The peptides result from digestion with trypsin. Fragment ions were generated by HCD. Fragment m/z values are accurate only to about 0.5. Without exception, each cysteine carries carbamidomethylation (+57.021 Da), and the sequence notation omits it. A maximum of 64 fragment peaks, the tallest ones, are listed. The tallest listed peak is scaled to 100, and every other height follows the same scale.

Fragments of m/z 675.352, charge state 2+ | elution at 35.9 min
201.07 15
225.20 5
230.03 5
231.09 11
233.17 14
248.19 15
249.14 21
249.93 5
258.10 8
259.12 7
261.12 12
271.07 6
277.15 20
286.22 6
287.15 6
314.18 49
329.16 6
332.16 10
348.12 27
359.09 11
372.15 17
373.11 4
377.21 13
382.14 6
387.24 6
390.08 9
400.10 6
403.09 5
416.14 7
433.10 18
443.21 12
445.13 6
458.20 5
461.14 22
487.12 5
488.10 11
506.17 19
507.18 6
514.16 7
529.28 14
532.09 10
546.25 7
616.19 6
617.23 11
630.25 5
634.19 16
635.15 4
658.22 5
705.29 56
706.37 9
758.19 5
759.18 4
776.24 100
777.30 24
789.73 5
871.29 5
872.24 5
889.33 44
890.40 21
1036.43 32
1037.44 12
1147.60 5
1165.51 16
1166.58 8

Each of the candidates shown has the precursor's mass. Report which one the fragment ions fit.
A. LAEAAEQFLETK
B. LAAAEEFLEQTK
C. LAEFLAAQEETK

C, peptide LAEFLAAQEETK. How many b and y ions match? 5 for A, 2 for B and 12 for C.

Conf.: near certain, 99%
What each peak is: {"y2": 248.19, "y3": 377.21, "y4": 506.17, "y5": 634.19, "y6": 705.29, "y7": 776.24, "y8": 889.33, "y8^2": 445.13, "y9": 1036.43, "y10": 1165.51, "b3": 314.18, "b4": 461.14, "y2-H2O": 230.03, "y2-NH3": 231.09, "y3-H2O": 359.09, "y4-H2O": 488.10, "y5-H2O": 616.19, "y5-NH3": 617.23, "y8-H2O": 871.29, "y10-H2O": 1147.60, "b4-H2O": 443.21, "a3": 286.22, "a4": 433.10, "a5": 546.25, "y4+i": 507.18, "y5+i": 635.15, "y6+i": 706.37, "y7+i": 777.30, "y8+i": 890.40, "y9+i": 1037.44, "y10+i": 1166.58}